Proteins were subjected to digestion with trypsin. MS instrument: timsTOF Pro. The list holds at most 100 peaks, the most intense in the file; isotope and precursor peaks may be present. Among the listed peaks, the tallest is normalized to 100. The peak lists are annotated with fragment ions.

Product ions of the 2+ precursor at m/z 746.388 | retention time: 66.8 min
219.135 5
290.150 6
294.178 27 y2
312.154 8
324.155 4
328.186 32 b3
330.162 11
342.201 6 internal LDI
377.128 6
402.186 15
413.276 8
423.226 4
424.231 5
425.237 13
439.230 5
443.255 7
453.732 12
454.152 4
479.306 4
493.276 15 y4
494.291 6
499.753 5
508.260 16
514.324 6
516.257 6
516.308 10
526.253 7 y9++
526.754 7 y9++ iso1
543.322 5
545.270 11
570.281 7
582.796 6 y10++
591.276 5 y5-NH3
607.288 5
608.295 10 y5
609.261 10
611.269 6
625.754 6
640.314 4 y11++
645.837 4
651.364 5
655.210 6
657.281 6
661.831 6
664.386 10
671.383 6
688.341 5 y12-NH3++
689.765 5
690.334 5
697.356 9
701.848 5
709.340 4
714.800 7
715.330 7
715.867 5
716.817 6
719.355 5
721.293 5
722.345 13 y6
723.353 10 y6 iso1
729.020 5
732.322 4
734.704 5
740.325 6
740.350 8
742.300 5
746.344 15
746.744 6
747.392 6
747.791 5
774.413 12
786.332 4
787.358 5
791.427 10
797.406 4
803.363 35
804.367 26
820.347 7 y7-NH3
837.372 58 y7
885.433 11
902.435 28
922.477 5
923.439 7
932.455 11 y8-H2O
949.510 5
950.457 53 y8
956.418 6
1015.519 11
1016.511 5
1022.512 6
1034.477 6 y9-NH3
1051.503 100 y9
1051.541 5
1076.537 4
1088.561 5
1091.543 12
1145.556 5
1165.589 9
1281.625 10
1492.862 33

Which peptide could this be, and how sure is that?
VLDITLDNDAQFK - high, 99%

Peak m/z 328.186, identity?
The ion observed at m/z 328.186 is b3. It represents the first 3 residues (VLD), charge 1+.

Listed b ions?
b3.

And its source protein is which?
LOW QUALITY PROTEIN: apolipoprotein Bb, tandem duplicate 1 (apobb.1, A0A6P6RLQ1, Carassius auratus), residues 1691 to 1703.